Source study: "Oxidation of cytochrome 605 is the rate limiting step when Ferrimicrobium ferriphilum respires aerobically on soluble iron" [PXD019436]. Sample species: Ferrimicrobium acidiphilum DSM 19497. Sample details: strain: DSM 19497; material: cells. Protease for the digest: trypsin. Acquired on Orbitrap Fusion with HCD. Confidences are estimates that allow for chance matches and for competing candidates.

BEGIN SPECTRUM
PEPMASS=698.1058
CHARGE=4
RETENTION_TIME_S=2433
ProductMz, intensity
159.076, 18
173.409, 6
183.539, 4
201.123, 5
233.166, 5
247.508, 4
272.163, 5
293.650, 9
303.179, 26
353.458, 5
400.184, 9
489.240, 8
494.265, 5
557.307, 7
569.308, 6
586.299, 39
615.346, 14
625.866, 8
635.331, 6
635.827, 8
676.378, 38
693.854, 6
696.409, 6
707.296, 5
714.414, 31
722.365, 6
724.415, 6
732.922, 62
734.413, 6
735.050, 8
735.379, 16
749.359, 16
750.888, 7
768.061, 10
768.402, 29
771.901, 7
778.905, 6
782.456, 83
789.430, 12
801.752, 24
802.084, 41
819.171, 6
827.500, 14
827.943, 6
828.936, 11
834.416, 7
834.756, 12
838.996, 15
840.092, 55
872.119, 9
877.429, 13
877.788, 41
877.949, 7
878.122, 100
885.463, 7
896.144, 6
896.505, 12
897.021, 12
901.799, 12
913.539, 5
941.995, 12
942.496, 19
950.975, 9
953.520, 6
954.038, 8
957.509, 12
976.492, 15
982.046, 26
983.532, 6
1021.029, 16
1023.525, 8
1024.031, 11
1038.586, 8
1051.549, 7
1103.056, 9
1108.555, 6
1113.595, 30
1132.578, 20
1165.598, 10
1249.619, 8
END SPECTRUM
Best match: SALDTVFRPLAN[+0.9840]AYHGVVQYPADQR
Reliability: 0.85
Chemical formula: C125H189N35O38 | Calculated mass: 2788.3933 Da | Error: +0.3 ppm | Share of listed intensity explained: 41% | Backbone bonds with an ion: 14 of 24 | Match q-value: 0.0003 | Protein: Cell shape-determining protein MreC (mreC, A0A0D8FXX3) | Residues: 50-74 | Taxon: Ferrimicrobium acidiphilum | Observed mass: 2788.394 Da | Residues the ladder does not order: S1-A2, F7-P9, L10-Y14, G16-V17, A22-D23, Q24-R25
Marked peaks: 303.179 y2; 489.240 y4; 586.299 y5; 293.650 y5^2; 749.359 y6; 877.429 y7; 976.492 y8; 1132.578 y10; 635.331 y11^2; 735.050 y19^3; 768.061 y20^3; 801.752 y21^3; 840.092 y22^3; 877.788 y23^3; 159.076 b2; 272.163 b3; 494.265 b9^2; 1021.029 b19^2; 735.379 b20^3; 693.854 parent-NH3^4; 635.827 y11^2 isotope; 802.084 y21^3 isotope; 878.122 y23^3 isotope